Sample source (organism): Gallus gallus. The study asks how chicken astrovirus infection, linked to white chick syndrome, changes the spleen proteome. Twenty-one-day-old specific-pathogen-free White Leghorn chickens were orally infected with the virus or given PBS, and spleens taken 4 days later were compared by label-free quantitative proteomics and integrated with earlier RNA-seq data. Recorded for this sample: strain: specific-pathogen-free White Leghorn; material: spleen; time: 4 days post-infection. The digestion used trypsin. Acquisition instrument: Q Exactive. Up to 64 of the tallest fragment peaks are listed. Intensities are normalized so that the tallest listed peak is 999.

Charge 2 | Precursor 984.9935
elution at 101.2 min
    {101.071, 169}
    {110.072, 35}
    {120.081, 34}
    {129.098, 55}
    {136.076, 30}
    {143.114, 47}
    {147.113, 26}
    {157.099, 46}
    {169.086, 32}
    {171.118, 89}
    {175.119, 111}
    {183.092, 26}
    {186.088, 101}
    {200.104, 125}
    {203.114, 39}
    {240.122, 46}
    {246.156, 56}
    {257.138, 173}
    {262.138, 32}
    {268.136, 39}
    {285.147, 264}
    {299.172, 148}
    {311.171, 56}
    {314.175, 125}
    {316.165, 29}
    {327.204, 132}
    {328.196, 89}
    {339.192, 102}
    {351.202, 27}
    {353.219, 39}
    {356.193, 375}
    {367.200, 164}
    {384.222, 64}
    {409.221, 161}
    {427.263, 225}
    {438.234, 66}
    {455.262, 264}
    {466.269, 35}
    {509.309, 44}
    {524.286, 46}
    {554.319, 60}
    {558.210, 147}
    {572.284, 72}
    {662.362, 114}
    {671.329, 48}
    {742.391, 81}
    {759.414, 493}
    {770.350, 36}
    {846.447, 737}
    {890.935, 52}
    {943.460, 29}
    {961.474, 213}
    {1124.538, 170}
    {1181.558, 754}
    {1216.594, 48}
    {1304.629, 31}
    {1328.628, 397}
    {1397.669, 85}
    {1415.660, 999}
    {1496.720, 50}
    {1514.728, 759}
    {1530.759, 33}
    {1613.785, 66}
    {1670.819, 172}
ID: VAQGVVSFGYDSPPGVYAR
Certainty: very strong, 99%
Chemical formula: C90H133N23O27 | Explained intensity: 76% | Backbone bonds with an ion: 14 of 18 | Protein's organism: Gallus gallus | Observed mass: 1967.972 Da | Order not fixed by the main ion series: V1-Q3, P14-V16
Peaks accounted for: 101.071 (immonium Q) | 120.081 (immonium F) | 136.076 (immonium Y) | 157.099 (GV internal) | 175.119 (y1) | 186.088 (QG internal) | 200.104 (AQ internal) | 246.156 (y2) | 299.172 (b3) | 328.196 (a4) | 351.202 (PPGV internal) | 356.193 (b4) | 384.222 (QGVV internal) | 409.221 (y3) | 427.263 (a5) | 438.234 (b5-NH3) | 455.262 (b5) | 662.362 (y6) | 742.391 (y7-NH3) | 759.414 (y7) | 846.447 (y8) | 890.935 (y17-H2O 2+) | 943.460 (y9-H2O) | 961.474 (y9) | 1124.538 (y10) | 1181.558 (y11) | 1328.628 (y12) | 1415.660 (y13) | 1496.720 (y14-H2O) | 1514.728 (y14) | 1613.785 (y15) | 1670.819 (y16)